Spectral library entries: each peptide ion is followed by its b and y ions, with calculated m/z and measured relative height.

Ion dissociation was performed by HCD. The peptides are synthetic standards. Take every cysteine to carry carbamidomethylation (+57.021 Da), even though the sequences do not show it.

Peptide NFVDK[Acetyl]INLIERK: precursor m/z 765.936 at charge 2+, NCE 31
147.113	5	y(1)
262.119	64	b(2)
303.214	18	y(2)
361.187	34	b(3)
432.257	16	y(3)
476.214	9	b(4)
528.332	15	y(8)++
545.341	19	y(4)
585.846	16	y(9)++
635.380	42	y(10)++
646.320	11	b(5)
658.425	13	y(5)
708.914	21	y(11)++
759.404	5	b(6)
772.468	64	y(6)
873.446	2	b(7)
885.552	46	y(7)
986.531	4	b(8)
1055.657	34	y(8)
1170.684	100	y(9)
1269.753	61	y(10)

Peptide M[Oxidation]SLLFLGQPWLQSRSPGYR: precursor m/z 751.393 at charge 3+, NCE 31
175.119	10	y(1)
235.075	55	b(2)
348.159	65	b(3)
461.243	10	b(4)
492.257	4	y(4)
579.289	3	y(5)
608.311	3	b(5)
673.852	29	y(11)++
737.881	10	y(12)++
766.392	81	y(13)++
822.934	62	y(14)++
896.468	100	y(15)++
953.010	61	y(16)++
1009.552	14	y(17)++
1053.068	6	y(18)++

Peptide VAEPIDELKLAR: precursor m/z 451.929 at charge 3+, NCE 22
171.113	44	b(2)
300.155	11	b(3)
300.713	2	y(5)++
359.240	2	y(3)
365.235	2	y(6)++
422.748	10	y(7)++
479.290	4	y(8)++
487.335	1	y(4)
527.816	100	y(9)++
592.338	41	y(10)++
627.856	40	y(11)++
844.489	2	y(7)

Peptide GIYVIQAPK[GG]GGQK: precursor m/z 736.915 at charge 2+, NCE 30
147.113	3	y(1)
171.113	7	b(2)
332.193	2	y(3)
334.176	89	b(3)
389.214	15	y(4)
433.245	50	b(4)
464.254	3	y(8)++
520.796	6	y(9)++
546.329	9	b(5)
570.330	3	y(10)++
631.352	5	y(5)
651.862	5	y(11)++
674.387	3	b(6)
728.405	100	y(6)
745.424	5	b(7)
799.442	71	y(7)
927.501	46	y(8)
1040.585	67	y(9)
1139.653	17	y(10)
1302.716	4	y(11)

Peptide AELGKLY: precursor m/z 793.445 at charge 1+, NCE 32
201.087	56	b(2)
295.165	9	y(2)
314.171	25	b(3)
371.193	31	b(4)
423.260	27	y(3)
480.282	23	y(4)
499.287	32	b(5)
593.366	16	y(5)
612.372	100	b(6)

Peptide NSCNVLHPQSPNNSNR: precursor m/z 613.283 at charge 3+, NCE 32
175.119	3	y(1)
202.082	16	b(2)
351.170	9	y(6)++
362.113	7	b(3)
376.194	5	y(3)
490.237	4	y(4)
507.242	36	y(9)++
575.224	3	b(5)
575.771	26	y(10)++
604.280	9	y(5)
632.313	14	y(11)++
681.847	13	y(12)++
701.333	19	y(6)
738.869	41	y(13)++
788.365	18	y(7)
818.884	36	y(14)++
862.400	9	y(15)++
916.423	4	y(8)
1013.476	100	y(9)
1150.535	14	y(10)

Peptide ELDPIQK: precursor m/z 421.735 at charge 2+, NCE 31
147.113	53	y(1)
243.134	2	b(2)
243.158	29	y(4)++
275.171	33	y(2)
300.671	4	y(5)++
388.255	18	y(3)
485.308	100	y(4)
600.335	27	y(5)
713.419	4	y(6)

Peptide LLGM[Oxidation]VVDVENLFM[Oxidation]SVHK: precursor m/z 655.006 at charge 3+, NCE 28
147.113	10	y(1)
227.175	39	b(2)
284.172	8	y(2)
284.197	8	b(3)
382.692	5	y(6)++
383.240	2	y(3)
431.232	9	b(4)
439.234	2	y(7)++
470.272	12	y(4)
496.255	8	y(8)++
530.301	5	b(5)
560.776	6	y(9)++
610.311	5	y(10)++
617.308	34	y(5)
629.369	6	b(6)
667.824	12	y(11)++
717.358	29	y(12)++
744.396	14	b(7)
764.376	39	y(6)
766.893	28	y(13)++
840.410	9	y(14)++
843.464	9	b(8)
868.921	100	y(15)++
877.460	12	y(7)
925.463	19	y(16)++
972.507	6	b(9)
991.503	16	y(8)
1086.550	12	b(10)
1120.546	13	y(9)
1219.614	5	y(10)
1334.641	12	y(11)
1433.709	4	y(12)

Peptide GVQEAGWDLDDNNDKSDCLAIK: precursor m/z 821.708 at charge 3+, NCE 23
147.113	3	y(1)
157.097	9	b(2)
260.197	3	y(2)
285.156	18	b(3)
414.198	12	b(4)
485.235	14	b(5)
542.257	6	b(6)
604.349	4	y(5)
639.311	3	y(11)++
696.825	5	y(12)++
719.376	2	y(6)
728.336	6	b(7)
754.338	11	y(13)++
806.408	3	y(7)
810.880	12	y(14)++
868.394	41	y(15)++
934.503	3	y(8)
961.433	31	y(16)++
989.944	100	y(17)++
1025.463	56	y(18)++
1089.984	42	y(19)++
1154.013	13	y(20)++
1392.642	2	y(12)

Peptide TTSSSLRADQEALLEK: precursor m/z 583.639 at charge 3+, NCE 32
147.113	11	y(1)
203.103	19	b(2)
276.155	10	y(2)
389.239	9	y(3)
502.324	4	y(4)
573.361	5	y(5)
586.817	2	y(10)++
643.359	3	y(11)++
686.875	11	y(12)++
702.403	2	y(6)
730.391	27	y(13)++
773.907	100	y(14)++
824.431	15	y(15)++
830.462	3	y(7)

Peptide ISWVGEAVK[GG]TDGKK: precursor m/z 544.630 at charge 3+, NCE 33
147.113	32	y(1)
201.123	55	b(2)
275.208	6	y(2)
332.229	20	y(3)
387.203	6	b(3)
395.725	7	y(6)++
445.259	10	y(7)++
447.256	12	y(4)
480.777	22	y(8)++
486.271	2	b(4)
545.299	25	y(9)++
548.304	38	y(5)
573.809	100	y(10)++
623.344	95	y(11)++
679.341	6	b(12)++
716.383	41	y(12)++
743.388	3	b(13)++
759.899	66	y(13)++
790.442	59	y(6)
889.510	38	y(7)
960.547	45	y(8)
1089.590	12	y(9)
1146.611	98	y(10)
1245.680	28	y(11)

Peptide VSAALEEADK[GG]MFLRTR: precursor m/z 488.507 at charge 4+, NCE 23
187.108	24	b(2)
258.145	1	b(3)
329.182	3	b(4)
394.213	1	y(8)+++
412.234	2	y(6)++
417.892	5	y(9)+++
442.266	4	b(5)
460.907	3	y(10)+++
503.921	4	y(11)+++
533.303	7	y(7)++
541.615	30	y(12)+++
559.287	2	b(14)+++
565.294	38	y(13)+++
571.309	4	b(6)
588.974	100	y(14)+++
590.816	16	y(8)++
617.984	93	y(15)+++
626.335	27	y(9)++
690.856	39	y(10)++
700.351	3	b(7)
755.378	62	y(11)++
811.920	37	y(12)++
847.438	31	y(13)++
882.957	1	y(14)++